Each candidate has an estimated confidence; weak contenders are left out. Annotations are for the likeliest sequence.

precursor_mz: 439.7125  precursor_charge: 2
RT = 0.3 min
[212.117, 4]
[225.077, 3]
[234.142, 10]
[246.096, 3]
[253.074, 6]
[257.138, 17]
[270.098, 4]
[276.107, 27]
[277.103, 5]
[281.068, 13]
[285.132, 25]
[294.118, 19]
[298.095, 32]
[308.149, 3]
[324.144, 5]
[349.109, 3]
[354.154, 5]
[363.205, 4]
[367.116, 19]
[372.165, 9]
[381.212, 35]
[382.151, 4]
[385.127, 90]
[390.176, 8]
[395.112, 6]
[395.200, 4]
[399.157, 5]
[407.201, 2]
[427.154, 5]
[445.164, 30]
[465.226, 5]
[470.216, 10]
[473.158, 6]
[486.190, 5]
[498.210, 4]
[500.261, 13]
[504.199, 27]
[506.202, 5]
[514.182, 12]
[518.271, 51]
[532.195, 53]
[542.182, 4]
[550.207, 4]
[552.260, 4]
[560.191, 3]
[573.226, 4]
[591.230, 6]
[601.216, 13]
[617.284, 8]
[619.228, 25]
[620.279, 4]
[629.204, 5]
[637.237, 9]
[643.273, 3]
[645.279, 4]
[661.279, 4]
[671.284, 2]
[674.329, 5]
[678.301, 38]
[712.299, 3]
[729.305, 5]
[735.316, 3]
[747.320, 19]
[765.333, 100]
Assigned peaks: 234.142: y2 +SK, 381.212: y3 +F, 518.271: y4 +H, 678.301: y5 +C(cam), 765.333: y6 +S, 498.210: b4, 645.279: b5 +F, 363.205: y3-H2O, 500.261: y4-H2O, 661.279: y5-NH3, 747.320: y6-H2O, 470.216: a4, 617.284: a5, 354.154: int. HFS-H2O, 367.116: int. SC(cam)H-H2O, 372.165: int. HFS, 385.127: int. SC(cam)H, 445.164: int. C(cam)HF, 532.195: int. SC(cam)HF
Peptide candidates: {"LSC(cam)HFSK": "99%"}
Mods: carbamidomethylation on C3 | Cleavages seen: 5 of 6

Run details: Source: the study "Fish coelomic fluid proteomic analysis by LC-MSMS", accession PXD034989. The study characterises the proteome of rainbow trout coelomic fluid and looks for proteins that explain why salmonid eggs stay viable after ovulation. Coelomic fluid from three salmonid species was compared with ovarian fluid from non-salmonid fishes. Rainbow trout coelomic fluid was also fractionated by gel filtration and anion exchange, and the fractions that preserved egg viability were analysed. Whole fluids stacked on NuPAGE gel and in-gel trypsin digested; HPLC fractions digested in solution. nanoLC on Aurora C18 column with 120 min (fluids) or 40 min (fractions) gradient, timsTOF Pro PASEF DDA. The sample was digested using trypsin. These spectra were measured on timsTOF Pro.